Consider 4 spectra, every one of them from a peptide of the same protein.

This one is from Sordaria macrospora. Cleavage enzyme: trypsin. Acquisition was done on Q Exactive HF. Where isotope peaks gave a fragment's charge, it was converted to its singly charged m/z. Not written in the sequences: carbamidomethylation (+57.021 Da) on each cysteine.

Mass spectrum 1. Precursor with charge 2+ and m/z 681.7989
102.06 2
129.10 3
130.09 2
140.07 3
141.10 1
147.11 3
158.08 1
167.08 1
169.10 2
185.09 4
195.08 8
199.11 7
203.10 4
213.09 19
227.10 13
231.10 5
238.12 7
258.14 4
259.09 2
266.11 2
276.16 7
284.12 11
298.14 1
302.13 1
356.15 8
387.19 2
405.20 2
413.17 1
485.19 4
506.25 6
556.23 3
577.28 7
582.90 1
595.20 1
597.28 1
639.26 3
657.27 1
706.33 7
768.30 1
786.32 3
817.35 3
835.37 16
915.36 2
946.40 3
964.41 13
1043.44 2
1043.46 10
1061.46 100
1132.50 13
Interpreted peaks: 1061.46 -> y9; 213.09 -> b2-H2O; 835.37 -> y7; 227.10 -> PE internal; 964.41 -> y8; 1132.50 -> y10; 284.12 -> b3-H2O; 1043.46 -> y9-H2O; 356.15 -> PEE internal; 706.33 -> y6; 577.28 -> y5; 199.11 -> PE-CO internal; 276.16 -> y2; 506.25 -> y4; 231.10 -> b2; 485.19 -> PEEE internal; 258.14 -> y2-H2O; 203.10 -> a2; 147.11 -> y1; 556.23 -> PEEEA internal; 786.32 -> b7; 639.26 -> b6-H2O; 129.10 -> y1-H2O; 817.35 -> y7-H2O; 946.40 -> y8-H2O; 169.10 -> AP internal; 405.20 -> y3; 387.19 -> y3-H2O; 102.06 -> a1; 259.09 -> EE internal; 130.09 -> y1-NH3; 768.30 -> b7-H2O; 141.10 -> AP-CO internal; 302.13 -> b3; 657.27 -> b6; 298.14 -> APE internal
Sequence: ETAPEEEATEEK
Estimated confidence: firm, 99%

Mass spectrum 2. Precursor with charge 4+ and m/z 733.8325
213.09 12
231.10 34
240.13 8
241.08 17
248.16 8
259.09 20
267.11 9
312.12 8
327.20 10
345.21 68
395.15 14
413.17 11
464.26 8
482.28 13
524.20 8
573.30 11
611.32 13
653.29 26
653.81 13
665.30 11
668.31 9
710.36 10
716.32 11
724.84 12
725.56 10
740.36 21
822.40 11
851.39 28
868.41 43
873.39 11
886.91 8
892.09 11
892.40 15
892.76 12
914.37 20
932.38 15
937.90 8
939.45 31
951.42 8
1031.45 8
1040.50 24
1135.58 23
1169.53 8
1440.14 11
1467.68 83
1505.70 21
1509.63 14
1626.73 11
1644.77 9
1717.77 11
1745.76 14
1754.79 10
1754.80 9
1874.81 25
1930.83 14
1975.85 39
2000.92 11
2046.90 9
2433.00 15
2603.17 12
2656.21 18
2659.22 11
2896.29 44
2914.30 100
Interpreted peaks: 345.21 -> y3; 868.41 -> y7; 1975.85 -> b17-H2O; 231.10 -> a2; 939.45 -> y8; 851.39 -> y7-NH3; 1874.81 -> b16-H2O; 1040.50 -> y9; 740.36 -> y6; 914.37 -> b8-H2O; 259.09 -> b2; 2656.21 -> y23-H2O; 241.08 -> b2-H2O; 2433.00 -> b21-H2O; 932.38 -> b8; 1745.76 -> b15-H2O; 1509.63 -> b13-H2O; 482.28 -> y4; 653.81 -> y11++; 611.32 -> y5; 2603.17 -> y22; 413.17 -> b4-H2O; 1626.73 -> b14; 892.09 -> y23+++; 2000.92 -> y17; 873.39 -> b15-H2O++; 822.40 -> y14++; 665.30 -> b17+++; 327.20 -> y3-H2O; 1754.80 -> y15-H2O; 267.11 -> EH internal; 2046.90 -> b18-H2O; 1031.45 -> b9; 951.42 -> y16++; 886.91 -> y15++; 464.26 -> y4-H2O; 312.12 -> b3-H2O; 248.16 -> y2; 1169.53 -> y10; 937.90 -> b16-H2O++
Sequence: EEATEKEDVEEHTVHETAQEEHPTK
Estimated confidence: firm, 99%

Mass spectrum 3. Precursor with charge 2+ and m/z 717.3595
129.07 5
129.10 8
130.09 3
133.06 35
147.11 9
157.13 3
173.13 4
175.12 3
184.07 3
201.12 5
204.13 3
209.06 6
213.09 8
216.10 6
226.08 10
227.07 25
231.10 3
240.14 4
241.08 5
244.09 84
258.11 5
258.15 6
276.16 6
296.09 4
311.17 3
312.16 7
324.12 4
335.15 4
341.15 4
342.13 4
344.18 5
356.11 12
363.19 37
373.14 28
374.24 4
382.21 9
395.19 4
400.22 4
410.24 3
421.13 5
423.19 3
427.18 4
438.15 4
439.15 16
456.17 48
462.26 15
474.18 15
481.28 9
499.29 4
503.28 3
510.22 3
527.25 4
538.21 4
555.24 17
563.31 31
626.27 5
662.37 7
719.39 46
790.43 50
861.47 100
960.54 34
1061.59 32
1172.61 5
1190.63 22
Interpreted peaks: 861.47 -> y9; 244.09 -> b2; 790.43 -> y8; 456.17 -> b4-H2O; 719.39 -> y7; 363.19 -> y3; 960.54 -> y10; 1061.59 -> y11; 563.31 -> y5; 373.14 -> b3; 227.07 -> b2-NH3; 1190.63 -> y12; 555.24 -> b5-H2O; 462.26 -> y4; 474.18 -> b4; 356.11 -> b3-NH3; 226.08 -> b2-H2O; 147.11 -> y1; 129.10 -> y1-H2O; 213.09 -> ET-H2O internal; 662.37 -> y6; 216.10 -> a2; 258.15 -> y2-H2O; 276.16 -> y2; 258.11 -> QE internal; 626.27 -> b6-H2O; 201.12 -> TV internal; 129.07 -> AG internal; 1172.61 -> y12-H2O; 173.13 -> TV-CO internal; 231.10 -> ET internal; 130.09 -> y1-NH3
Sequence: DQETVAAGVTVSEK
Estimated confidence: firm, 99%

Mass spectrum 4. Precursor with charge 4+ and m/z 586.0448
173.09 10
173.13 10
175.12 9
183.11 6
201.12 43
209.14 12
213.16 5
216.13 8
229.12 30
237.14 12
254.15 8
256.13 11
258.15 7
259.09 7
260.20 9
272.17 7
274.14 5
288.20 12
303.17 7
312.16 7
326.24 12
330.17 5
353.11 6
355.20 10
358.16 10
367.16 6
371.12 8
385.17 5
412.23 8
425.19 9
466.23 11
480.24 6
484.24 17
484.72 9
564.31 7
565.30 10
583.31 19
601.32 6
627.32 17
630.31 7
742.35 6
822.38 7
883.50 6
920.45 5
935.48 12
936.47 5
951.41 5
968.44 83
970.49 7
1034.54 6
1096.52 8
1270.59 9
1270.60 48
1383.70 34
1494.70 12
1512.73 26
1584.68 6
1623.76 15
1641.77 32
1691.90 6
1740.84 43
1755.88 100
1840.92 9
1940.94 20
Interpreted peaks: 968.44 -> y8; 1270.60 -> y11; 1740.84 -> y15; 201.12 -> a2; 1383.70 -> y12; 1641.77 -> y14; 229.12 -> b2; 1512.73 -> y13; 1940.94 -> y17; 583.31 -> b6-H2O; 484.24 -> b5-H2O; 627.32 -> y5; 1623.76 -> y14-H2O; 1494.70 -> y13-H2O; 256.13 -> TAT-H2O internal; 355.20 -> KPE internal; 173.09 -> TA internal; 358.16 -> VEE internal; 484.72 -> y8++; 412.23 -> y3; 216.13 -> SK internal; 259.09 -> EE internal; 303.17 -> SSK internal; 258.15 -> y2-NH3; 312.16 -> b3-H2O; 601.32 -> b6; 742.35 -> y6; 330.17 -> b3; 951.41 -> y8-NH3; 274.14 -> TAT internal
Sequence: VETATVVEEISSKPEDSQHQK
Estimated confidence: firm, 99%

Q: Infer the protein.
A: AMP-activated protein kinase glycogen-binding domain-containing protein (SMACR_07073, A0A8S8ZLW7).

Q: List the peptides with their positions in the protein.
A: VETATVVEEISSKPEDSQHQK (281-301), DQETVAAGVTVSEK (441-454), ETAPEEEATEEK (501-512), EEATEKEDVEEHTVHETAQEEHPTK (612-636).

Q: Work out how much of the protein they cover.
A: They cover 72 of 1369 residues (5%).